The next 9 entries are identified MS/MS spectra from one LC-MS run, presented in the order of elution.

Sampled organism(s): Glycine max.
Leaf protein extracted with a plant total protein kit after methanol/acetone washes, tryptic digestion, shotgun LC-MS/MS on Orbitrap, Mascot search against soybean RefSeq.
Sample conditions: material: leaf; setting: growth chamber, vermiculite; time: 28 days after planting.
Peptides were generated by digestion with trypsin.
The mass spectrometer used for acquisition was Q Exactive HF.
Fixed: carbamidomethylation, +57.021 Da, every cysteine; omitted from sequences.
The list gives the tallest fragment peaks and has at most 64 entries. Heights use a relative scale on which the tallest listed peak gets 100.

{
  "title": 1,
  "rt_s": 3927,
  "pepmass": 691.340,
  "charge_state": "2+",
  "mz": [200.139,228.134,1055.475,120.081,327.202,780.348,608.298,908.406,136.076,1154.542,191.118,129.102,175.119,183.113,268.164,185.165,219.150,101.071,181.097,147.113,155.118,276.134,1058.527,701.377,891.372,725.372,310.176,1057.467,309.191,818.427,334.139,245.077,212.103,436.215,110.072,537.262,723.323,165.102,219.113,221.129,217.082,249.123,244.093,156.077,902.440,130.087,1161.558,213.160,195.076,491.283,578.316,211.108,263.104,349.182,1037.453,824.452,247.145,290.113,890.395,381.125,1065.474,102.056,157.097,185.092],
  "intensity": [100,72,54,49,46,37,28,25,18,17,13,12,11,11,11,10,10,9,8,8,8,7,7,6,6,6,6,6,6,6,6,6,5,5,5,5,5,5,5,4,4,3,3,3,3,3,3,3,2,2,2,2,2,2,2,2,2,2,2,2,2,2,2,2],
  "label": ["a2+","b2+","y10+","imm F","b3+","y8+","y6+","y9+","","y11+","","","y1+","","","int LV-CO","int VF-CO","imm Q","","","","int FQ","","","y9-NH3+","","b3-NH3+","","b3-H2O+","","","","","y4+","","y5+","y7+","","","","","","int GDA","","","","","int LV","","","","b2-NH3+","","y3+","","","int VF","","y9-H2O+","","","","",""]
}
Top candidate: NLVFQGDATSSSR
Certainty: 99%
Molecular formula: C57H92N18O22 | Explained intensity: 72% | Order taken from the database: N1-L2

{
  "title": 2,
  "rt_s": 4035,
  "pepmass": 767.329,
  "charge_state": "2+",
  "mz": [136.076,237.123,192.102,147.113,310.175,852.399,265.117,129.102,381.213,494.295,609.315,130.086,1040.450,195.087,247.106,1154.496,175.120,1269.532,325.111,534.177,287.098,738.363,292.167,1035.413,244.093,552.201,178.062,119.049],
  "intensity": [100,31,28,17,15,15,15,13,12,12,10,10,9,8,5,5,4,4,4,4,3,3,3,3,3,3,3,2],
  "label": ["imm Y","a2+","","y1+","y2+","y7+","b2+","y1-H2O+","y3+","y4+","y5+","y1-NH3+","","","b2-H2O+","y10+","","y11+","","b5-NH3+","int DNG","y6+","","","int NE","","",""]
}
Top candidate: YTDNGMNEDLAYK
Certainty: 99%
Molecular formula: C65H96N16O25S | Explained intensity: 80% | Protein match: Ketol-acid reductoisomerase (LOC100799921, I1LUL9) | Residues: 328-340 | Order taken from the database: Y1-T2, N4-M6

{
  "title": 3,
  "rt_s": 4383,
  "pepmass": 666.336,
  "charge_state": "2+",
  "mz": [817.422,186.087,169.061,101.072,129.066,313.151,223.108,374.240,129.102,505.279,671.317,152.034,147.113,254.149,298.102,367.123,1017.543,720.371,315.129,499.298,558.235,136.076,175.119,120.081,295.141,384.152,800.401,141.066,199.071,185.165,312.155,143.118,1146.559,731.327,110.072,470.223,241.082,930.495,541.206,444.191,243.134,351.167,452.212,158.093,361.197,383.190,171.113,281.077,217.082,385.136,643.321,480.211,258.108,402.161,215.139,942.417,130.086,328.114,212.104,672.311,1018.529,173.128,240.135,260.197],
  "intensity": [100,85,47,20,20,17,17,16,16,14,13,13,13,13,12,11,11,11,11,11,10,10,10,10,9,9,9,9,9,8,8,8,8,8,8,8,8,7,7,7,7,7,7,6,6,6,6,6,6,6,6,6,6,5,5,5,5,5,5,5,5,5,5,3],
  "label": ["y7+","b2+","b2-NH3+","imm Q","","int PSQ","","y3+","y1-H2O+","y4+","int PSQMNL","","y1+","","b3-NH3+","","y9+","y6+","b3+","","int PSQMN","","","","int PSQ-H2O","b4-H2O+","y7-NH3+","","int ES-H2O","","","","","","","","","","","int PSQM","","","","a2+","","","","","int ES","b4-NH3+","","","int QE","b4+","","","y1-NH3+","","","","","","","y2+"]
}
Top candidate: GQESLPSQMNLK
Certainty: 99%
Molecular formula: C55H94N16O20S | Explained intensity: 62% | Order taken from the database: G1-Q2, S7-Q8

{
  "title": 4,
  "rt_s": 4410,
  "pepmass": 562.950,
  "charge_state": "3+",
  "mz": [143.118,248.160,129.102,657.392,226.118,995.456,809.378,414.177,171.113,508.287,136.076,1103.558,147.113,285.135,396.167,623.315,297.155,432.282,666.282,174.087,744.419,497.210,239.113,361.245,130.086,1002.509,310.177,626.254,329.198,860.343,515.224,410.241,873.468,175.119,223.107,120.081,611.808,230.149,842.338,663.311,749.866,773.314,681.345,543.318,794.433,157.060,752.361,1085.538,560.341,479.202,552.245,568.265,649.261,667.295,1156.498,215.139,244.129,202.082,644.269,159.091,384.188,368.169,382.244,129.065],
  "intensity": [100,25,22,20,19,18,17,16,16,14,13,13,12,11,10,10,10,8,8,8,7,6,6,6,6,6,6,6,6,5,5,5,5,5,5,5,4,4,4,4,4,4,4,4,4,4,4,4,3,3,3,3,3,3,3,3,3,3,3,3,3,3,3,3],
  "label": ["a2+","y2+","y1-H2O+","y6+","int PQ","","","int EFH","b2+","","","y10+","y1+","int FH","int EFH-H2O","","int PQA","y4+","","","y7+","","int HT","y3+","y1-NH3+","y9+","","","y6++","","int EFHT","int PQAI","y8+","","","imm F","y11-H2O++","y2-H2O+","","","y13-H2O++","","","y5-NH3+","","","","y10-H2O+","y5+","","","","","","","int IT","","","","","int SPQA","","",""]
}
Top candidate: GIEFHTEESPQAITK
Certainty: 99%
Molecular formula: C74H115N19O26 | Explained intensity: 66% | Order taken from the database: G1-I2, E3-H5
Probable co-eluting peptide: IDHDANPQLIEEYK (3+, m/z 562.28): y2+ 310.18, b5+ 552.25, y4+ 568.27, b6+ 666.28, y5+ 681.35, y6+ 794.43

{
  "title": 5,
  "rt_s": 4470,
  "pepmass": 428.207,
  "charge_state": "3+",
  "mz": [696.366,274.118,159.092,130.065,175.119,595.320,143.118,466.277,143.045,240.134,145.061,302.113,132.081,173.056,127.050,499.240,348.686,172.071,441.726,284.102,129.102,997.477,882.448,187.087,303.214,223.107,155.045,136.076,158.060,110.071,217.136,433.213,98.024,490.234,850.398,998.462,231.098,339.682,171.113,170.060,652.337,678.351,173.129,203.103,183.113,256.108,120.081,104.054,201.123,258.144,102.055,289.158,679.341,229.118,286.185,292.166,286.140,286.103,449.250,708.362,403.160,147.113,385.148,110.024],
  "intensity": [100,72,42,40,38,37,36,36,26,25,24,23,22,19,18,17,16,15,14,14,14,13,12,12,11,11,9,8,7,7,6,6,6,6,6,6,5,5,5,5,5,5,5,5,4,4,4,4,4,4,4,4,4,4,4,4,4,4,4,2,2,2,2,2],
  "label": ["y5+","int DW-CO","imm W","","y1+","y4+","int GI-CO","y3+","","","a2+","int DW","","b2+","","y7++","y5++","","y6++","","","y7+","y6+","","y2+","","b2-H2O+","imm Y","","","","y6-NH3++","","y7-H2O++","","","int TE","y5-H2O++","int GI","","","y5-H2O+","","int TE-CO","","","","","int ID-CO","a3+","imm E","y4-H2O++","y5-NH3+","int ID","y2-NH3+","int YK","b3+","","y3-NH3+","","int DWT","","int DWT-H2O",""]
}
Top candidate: DGIDWTEYKR
Certainty: 99%
Molecular formula: C57H83N15O19 | Explained intensity: 69% | Order taken from the database: D1-G2

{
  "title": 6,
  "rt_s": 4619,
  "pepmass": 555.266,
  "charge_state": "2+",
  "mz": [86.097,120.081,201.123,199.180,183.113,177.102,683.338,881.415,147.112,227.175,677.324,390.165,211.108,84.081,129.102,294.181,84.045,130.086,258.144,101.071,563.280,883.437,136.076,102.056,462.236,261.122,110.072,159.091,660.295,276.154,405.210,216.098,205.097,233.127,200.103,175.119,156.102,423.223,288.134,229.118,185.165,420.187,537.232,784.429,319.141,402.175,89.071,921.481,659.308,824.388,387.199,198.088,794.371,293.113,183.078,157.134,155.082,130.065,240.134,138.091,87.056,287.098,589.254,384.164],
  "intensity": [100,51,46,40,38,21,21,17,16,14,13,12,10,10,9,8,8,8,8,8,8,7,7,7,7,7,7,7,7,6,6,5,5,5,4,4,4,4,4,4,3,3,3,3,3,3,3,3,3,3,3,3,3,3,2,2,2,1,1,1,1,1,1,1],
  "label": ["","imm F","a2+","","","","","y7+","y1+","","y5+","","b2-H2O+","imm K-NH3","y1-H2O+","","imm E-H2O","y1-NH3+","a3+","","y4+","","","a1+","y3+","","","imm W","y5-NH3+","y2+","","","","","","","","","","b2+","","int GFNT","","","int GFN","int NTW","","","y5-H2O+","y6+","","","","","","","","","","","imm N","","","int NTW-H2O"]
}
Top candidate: EVGFNTWEK
Certainty: 99%
Molecular formula: C51H72N12O16 | Explained intensity: 41% | Order taken from the database: E1-V2

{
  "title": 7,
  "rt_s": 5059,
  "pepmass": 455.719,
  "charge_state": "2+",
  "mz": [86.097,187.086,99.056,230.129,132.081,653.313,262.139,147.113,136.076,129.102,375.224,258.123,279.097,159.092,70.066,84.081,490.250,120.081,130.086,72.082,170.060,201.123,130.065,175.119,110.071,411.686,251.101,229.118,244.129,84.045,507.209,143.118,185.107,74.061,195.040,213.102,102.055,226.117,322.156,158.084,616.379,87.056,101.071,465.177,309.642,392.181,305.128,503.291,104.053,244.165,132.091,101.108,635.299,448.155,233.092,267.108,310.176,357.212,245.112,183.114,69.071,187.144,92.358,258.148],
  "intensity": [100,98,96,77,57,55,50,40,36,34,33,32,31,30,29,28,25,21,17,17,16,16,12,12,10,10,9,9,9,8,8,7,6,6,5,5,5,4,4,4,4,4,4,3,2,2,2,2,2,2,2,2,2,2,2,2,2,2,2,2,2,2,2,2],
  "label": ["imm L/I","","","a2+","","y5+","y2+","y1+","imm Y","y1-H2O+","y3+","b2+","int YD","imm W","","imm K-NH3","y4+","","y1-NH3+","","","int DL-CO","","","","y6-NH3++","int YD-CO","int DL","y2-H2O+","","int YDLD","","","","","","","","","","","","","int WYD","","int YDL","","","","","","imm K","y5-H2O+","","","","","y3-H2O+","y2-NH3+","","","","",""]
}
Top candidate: AWYDLDK
Certainty: 99%
Molecular formula: C43H59N9O13 | Explained intensity: 59% | Protein match: Patatin (LOC100802647, I1KJJ3) | Residues: 124-130 | Order taken from the database: A1-W2

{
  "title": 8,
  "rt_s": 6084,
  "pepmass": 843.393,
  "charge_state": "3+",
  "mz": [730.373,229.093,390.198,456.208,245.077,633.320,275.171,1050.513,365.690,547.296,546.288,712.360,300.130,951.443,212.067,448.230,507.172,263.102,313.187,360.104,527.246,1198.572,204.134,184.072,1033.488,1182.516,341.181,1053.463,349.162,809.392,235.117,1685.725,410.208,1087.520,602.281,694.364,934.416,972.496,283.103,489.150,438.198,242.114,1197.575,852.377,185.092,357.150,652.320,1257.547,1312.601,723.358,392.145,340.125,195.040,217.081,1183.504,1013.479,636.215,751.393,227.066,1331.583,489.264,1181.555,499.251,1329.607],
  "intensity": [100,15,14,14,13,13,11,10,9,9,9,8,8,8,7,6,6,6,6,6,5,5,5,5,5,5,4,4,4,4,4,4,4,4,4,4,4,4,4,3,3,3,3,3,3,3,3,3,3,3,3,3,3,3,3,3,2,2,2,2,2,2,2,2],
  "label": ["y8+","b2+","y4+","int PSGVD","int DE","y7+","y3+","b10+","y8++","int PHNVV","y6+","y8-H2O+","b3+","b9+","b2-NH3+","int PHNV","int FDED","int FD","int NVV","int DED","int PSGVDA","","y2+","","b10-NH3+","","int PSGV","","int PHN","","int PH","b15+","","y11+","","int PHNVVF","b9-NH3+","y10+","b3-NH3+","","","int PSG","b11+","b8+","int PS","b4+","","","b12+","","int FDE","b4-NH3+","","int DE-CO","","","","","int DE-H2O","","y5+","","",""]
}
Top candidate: NNAGFPHNVVFDEDEIPSGVDAGK
Certainty: 99%
Molecular formula: C110H162N30O39 | Explained intensity: 84% | Order taken from the database: F5-N8, G23-K24

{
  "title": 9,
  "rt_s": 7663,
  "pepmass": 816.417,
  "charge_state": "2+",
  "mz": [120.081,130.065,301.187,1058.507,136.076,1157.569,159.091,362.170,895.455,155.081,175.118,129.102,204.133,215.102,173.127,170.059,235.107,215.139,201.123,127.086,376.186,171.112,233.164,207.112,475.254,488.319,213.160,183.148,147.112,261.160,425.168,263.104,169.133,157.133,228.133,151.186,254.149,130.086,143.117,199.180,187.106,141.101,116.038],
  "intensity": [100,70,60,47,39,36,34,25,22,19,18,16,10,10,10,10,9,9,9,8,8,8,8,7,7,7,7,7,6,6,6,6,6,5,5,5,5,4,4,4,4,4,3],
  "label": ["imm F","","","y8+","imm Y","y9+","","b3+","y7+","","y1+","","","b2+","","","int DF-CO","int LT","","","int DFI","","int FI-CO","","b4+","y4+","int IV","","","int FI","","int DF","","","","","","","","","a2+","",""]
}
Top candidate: VDFIVYYEDVLTR
Certainty: 99%
Molecular formula: C77H114N16O23 | Explained intensity: 53% | Order taken from the database: V1-D2, Y7-D9, V10-T12